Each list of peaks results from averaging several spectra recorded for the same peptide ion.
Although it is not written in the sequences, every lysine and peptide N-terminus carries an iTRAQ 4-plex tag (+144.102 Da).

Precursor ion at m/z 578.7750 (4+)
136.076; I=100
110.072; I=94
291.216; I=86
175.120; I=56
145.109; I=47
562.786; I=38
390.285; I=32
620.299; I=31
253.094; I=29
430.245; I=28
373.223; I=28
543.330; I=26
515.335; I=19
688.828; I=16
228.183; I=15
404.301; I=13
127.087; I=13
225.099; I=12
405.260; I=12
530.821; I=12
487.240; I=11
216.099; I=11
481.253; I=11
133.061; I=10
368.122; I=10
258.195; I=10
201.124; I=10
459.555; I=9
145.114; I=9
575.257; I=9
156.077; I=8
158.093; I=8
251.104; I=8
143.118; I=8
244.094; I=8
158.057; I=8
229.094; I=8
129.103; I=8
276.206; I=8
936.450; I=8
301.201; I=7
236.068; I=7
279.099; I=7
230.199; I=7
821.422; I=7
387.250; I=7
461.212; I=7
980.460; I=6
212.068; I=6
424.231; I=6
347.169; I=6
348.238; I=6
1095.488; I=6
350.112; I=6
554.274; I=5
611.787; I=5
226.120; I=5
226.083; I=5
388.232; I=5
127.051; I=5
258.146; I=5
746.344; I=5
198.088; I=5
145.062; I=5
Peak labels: y1 175.120 | y3 347.169 | y4 461.212 | y5 575.257 | y6²⁺ 424.231 | y7²⁺ 481.253 | y8²⁺ 562.786 | y9²⁺ 620.299 | y10²⁺ 688.828 | y10³⁺ 459.555 | y11²⁺ 746.344 | b1 258.195 | b2 373.223 | b3 430.245 | b4 543.330 | b6 821.422 | b7 936.450 | y1-NH3 158.093 | y8-NH3²⁺ 554.274 | y9-NH3²⁺ 611.787 | a1 230.199 | a4 515.335 | int(DH-CO) 225.099 | int(NN) 229.094 | int(YD-CO) 251.104 | int(DH) 253.094 | int(YD) 279.099 | int(DDH) 368.122 | int(NK) 387.250 | H immonium 110.072 | Y immonium 136.076 | tag ion 145.109
Proposed peptide: IDGIYDDHDYNKNNGDR
ID confidence: 0.99
Modifications: only the fixed ones
Theoretical neutral mass: 2311.0709 Da
Share of listed intensity explained: 65%
Backbone bonds with an ion: 14 of 16

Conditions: The sample material stems from Plasmodium falciparum. Acquired with HCD fragmentation.